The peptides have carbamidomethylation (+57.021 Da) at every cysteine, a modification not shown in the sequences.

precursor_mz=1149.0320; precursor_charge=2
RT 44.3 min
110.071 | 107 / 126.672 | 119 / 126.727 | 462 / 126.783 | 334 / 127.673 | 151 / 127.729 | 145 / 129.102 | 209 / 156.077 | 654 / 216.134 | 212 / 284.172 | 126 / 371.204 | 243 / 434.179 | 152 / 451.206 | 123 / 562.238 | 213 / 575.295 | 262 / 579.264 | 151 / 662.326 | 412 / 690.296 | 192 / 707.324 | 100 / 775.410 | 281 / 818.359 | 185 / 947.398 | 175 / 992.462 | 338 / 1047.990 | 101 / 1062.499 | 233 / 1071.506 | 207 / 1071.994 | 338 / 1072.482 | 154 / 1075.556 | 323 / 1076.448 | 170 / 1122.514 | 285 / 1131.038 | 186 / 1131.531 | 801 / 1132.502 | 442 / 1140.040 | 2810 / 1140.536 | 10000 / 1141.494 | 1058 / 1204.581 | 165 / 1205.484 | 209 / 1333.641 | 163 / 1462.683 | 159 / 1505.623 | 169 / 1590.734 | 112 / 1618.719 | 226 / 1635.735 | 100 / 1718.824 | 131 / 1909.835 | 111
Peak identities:
y1 +H: 156.077
y2 +K: 284.172
y3 +S: 371.204
y5 +GF: 575.295
y6 +S: 662.326
y7 +L: 775.410
y11: 1075.556
y13 +EE: 1333.641
y14 +E: 1462.683
y15 +Q: 1590.734
y18^2+ +HQQ: 992.462
b4: 451.206
b5 +Q: 579.264
b6 +Q: 707.324
b15: 1635.735
b20^2+: 1071.506
b4-17: 434.179
b5-17: 562.238
b6-17: 690.296
b8-17: 947.398
b9-17: 1076.448
b10-17: 1205.484
b14-17: 1505.623
b15-17: 1618.719
b18-17: 1909.835
b20-18^2+: 1062.499
int. SK: 216.134
immonium H: 110.071
ID: QGQHQQQEEEGGSVLSGFSKH (very high, 99%)
Mods: none
Chemical formula: C95H145N31O36
Calculated mass: 2296.0469 Da
Precursor error: +1.1 ppm
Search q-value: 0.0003
Observed mass: 2296.049 Da
Cleavage: one end was not made by the enzyme
Residues the ladder does not order: Q1-Q3, G11-V14, G17-F18

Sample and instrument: Sample conditions: material: tempeh; extract: SDS lysate, S-Trap tryptic peptides. The enzyme used for digestion was trypsin. For these measurements the instrument was Orbitrap Exploris 480 and fragmentation was done by HCD.